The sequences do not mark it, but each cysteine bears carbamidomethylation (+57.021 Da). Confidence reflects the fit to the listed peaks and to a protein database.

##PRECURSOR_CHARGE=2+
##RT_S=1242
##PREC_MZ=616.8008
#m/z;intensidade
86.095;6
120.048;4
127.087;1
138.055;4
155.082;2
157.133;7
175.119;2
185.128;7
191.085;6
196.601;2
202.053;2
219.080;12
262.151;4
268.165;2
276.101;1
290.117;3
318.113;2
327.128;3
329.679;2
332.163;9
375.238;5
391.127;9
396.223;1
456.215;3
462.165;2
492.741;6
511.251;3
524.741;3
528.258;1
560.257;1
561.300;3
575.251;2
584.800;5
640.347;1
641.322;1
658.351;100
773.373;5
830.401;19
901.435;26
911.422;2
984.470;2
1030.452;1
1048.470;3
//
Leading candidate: LAM(+15.99)AGDPGEISR
Match probability: 0.99
Elemental formula: C50H85N15O19S | Calculated monoisotopic mass: 1231.5867 Da | Mass error: +0.3 ppm | Explained intensity: 92% | Bond coverage: 10 of 11 | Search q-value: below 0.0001 | From protein: Endoplasmic reticulum transmembrane protein (SMACR_05764, A0A8S8ZNT9) | Taxon: Sordaria macrospora | Neutral mass: 1231.587 Da | Residues the ladder does not order: G8-E9
Explained peaks: imm(L/I) = 86.095 | int PG-CO = 127.087 | int PG = 155.082 | a2 = 157.133 | y1 = 175.119 | b2 = 185.128 | int AM(+15.99)-CO = 191.085 | int AM(+15.99) = 219.080 | y2 = 262.151 | b3-CH4SO = 268.165 | int M(+15.99)AG = 276.101 | int AM(+15.99)A = 290.117 | int GDPG = 327.128 | y6^2 = 329.679 | b3 = 332.163 | y3 = 375.238 | int M(+15.99)AGD = 391.127 | b5-CH4SO = 396.223 | y10-CH4SO^2 = 492.741 | b6-CH4SO = 511.251 | y10^2 = 524.741 | y11-CH4SO^2 = 528.258 | y11^2 = 560.257 | y5 = 561.300 | b6 = 575.251 | p-CH4SO^2 = 584.800 | y6-NH3 = 641.322 | y6 = 658.351 | y7 = 773.373 | y8 = 830.401 | y9 = 901.435 | y10-CH4SO = 984.470 | y10-H2O = 1030.452 | y10 = 1048.470

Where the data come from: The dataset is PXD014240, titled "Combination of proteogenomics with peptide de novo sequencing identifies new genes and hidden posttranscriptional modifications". The sample was obtained from Sordaria macrospora. Experimental condition: strain: R19027 (wild type); genotype: wild type; genome: PRJNA391581; material: mycelium; time: 7 days; medium: BMM liquid medium; method: trypsin digestion, pH 8. Protease: trypsin.